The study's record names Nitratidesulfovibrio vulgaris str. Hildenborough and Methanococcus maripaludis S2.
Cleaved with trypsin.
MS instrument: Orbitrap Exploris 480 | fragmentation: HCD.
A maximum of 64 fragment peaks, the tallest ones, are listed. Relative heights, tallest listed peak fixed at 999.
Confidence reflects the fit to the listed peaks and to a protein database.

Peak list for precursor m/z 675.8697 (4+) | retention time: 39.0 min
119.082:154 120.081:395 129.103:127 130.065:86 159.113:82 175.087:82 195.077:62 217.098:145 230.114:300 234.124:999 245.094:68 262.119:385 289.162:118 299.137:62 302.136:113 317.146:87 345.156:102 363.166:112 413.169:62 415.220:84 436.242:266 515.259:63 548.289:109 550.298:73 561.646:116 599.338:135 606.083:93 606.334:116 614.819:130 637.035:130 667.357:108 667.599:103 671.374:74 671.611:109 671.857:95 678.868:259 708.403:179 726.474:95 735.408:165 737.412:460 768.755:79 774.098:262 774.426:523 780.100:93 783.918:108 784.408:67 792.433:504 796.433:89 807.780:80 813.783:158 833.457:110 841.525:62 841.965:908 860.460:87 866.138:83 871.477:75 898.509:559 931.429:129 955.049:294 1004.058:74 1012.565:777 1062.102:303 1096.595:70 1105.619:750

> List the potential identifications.
NFTQSVDLIVNLKELDLSRPENR, probability 99%

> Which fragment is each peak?
120.081 is immonium F; 230.114 is int TQ; 234.124 is a2; 245.094 is b2-NH3; 262.119 is b2; 289.162 is y2; 299.137 is int TQS-H2O; 302.136 is int SVD; 317.146 is int TQS; 345.156 is b3-H2O; 363.166 is b3; 415.220 is int SVDL; 436.242 is y7++; 515.259 is y4; 550.298 is y9++; 561.646 is y14+++; 599.338 is y15+++; 614.819 is y10++; 637.035 is y16+++; 671.611 is p-NH3++++; 671.857 is p-NH3++++ 13C; 678.868 is y11++; 708.403 is y18+++; 735.408 is y12++; 737.412 is y19+++; 780.100 is y20+++; 783.918 is y13-NH3++; 792.433 is y13++; 813.783 is y21+++; 833.457 is y14-NH3++; 841.965 is y14++; 871.477 is y7; 898.509 is y15++; 955.049 is y16++; 1004.058 is y17-NH3++; 1012.565 is y17++; 1062.102 is y18++; 1105.619 is y19++

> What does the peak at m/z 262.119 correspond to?
Assignment for m/z 262.119: b2, i.e. the first 2 residues (NF), charge 1+.

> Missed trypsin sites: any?
Number missed: 1, directly after K13.